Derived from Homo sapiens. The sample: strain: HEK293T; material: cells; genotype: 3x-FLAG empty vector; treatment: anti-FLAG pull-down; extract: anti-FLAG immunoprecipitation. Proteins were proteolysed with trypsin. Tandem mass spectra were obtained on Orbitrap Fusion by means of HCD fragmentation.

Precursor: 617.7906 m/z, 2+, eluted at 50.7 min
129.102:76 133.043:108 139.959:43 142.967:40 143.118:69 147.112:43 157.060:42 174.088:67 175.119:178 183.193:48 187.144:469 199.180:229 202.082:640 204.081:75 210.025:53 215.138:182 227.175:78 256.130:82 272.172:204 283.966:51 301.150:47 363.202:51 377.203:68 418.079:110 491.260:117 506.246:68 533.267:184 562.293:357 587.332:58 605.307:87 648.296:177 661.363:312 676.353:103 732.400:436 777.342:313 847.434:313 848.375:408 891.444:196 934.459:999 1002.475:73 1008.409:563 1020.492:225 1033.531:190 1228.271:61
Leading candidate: LLC[+57.0215]AEDEQTR 99%
Calculated monoisotopic mass: 1233.5660 Da; Bond coverage: 6 of 9; Organism: Homo sapiens; Observed mass: 1233.567 Da; Order not shown by the fragments: E7-T9
What each peak is: 133.043 = C(cam) immonium, 175.119 = y1, 199.180 = a2, 227.175 = b2, 533.267 = y4, 648.296 = y5, 777.342 = y6, 848.375 = y7, 1008.409 = y8